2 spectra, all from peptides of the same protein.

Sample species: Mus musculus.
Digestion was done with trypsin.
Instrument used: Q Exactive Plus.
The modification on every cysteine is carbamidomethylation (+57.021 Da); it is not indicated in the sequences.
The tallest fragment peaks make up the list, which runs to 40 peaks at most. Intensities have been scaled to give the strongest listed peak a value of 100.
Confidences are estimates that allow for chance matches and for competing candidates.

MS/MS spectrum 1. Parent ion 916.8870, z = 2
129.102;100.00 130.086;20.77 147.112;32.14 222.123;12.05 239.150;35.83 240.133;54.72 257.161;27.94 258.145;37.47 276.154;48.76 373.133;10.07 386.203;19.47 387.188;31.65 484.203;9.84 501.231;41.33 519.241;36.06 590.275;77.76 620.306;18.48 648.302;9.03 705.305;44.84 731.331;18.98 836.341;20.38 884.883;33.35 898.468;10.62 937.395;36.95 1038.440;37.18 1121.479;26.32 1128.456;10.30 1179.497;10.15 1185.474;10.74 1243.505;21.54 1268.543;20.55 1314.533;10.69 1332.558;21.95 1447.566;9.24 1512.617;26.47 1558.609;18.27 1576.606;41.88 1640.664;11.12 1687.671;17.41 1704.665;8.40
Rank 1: KQEDFM(ox)TTMDANEEK
Confidence in the match: firm, 99%
Peak identities:
- y1-H2O, 129.102
- y1-NH3, 130.086
- y1, 147.112
- b2-H2O, 239.150
- b2-NH3, 240.133
- b2, 257.161
- y2-H2O, 258.145
- y2, 276.154
- int(QED), 373.133
- b3, 386.203
- y3-H2O, 387.188
- b4-NH3, 484.203
- b4, 501.231
- y4, 519.241
- y5, 590.275
- a5, 620.306
- b5, 648.302
- y6, 705.305
- b6-CH4SO, 731.331
- y7, 836.341
- precursor-CH4SO++, 884.883
- y8, 937.395
- y9, 1038.440
- y10-CH4SO, 1121.479
- b9, 1128.456
- b10-CH4SO, 1179.497
- y10, 1185.474
- b10, 1243.505
- y11-CH4SO, 1268.543
- b11, 1314.533
- y11, 1332.558
- y12, 1447.566
- y13-CH4SO, 1512.617
- y13-H2O, 1558.609
- y13, 1576.606
- y14-CH4SO, 1640.664
- y14-NH3, 1687.671
- y14, 1704.665

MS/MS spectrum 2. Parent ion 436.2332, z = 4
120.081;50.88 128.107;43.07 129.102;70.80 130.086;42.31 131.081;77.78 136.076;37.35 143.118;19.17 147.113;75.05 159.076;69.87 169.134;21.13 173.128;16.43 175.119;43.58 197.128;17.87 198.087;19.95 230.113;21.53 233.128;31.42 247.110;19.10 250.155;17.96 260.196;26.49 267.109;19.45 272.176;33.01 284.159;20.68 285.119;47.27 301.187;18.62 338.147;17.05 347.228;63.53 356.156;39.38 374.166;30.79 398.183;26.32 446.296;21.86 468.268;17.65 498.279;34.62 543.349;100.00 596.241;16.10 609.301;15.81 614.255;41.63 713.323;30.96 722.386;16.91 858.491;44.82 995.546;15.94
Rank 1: SAASGIPYHSEVPVSLK
Confidence in the match: firm, 99%
Peak identities:
- y1-H2O, 129.102
- y1-NH3, 130.086
- a2, 131.081
- Imm-Y, 136.076
- y1, 147.113
- b2, 159.076
- int(VP-CO), 169.134
- int(VP), 197.128
- b3, 230.113
- y2, 260.196
- y5++, 272.176
- int(PVS), 284.159
- y3, 347.228
- b5-H2O, 356.156
- b5, 374.166
- int(PYH), 398.183
- y4, 446.296
- y9++, 498.279
- y5, 543.349
- int(PYHSE), 614.255
- int(PYHSEV), 713.323
- y8, 858.491
- y9, 995.546

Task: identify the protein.
Spectrin beta chain, non-erythrocytic 1 (Sptbn1, Q62261).